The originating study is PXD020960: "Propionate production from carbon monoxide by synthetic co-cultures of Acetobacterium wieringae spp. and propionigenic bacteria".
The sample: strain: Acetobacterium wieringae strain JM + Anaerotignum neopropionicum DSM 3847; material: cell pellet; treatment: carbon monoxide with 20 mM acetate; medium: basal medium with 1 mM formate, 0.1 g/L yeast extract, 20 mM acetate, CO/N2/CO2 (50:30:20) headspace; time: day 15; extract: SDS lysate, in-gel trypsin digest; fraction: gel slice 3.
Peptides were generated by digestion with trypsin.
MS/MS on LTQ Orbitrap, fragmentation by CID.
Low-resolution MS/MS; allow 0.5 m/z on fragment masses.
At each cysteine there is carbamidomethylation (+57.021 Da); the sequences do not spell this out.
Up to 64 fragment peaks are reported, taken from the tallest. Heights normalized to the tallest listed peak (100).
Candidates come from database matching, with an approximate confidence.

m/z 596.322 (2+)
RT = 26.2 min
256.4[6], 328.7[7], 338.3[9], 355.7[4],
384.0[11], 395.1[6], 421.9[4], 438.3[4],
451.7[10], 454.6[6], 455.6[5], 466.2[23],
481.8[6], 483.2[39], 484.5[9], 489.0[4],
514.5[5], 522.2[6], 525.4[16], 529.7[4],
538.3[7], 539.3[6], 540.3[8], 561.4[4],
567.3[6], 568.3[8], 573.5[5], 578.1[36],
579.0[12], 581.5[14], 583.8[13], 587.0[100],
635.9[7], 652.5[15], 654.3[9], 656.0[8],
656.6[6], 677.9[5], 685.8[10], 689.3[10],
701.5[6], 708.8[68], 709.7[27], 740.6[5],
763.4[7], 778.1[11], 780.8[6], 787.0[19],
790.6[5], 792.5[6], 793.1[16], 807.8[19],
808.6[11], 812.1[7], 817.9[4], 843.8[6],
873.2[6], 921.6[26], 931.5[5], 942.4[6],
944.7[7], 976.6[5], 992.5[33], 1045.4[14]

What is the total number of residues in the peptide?
It contains 12 residues.

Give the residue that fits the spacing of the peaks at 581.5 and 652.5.
It works out to 71.0, which fits alanine (A) (residue mass 71.0).

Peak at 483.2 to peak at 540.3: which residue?
With a residue mass of 57.0, glycine (G) matches the gap of 57.1.

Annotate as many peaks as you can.
581.5: y5+, 652.5: y6+, 921.6: y9+, 525.4: y10++, 384.0: b4+, 483.2: b5+, 540.3: b6+, 944.7: b10+, 1045.4: b11+, 522.2: b6-H2O+, 466.2: y4+ or b5-NH3+, 587.0: parent-H2O++

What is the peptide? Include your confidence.
AAQIVGADFATK
Confidence in the match: 0.99

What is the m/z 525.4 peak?
The peak at m/z 525.4 is assigned to y10++, which represents the last 10 residues (QIVGADFATK), charge 2+.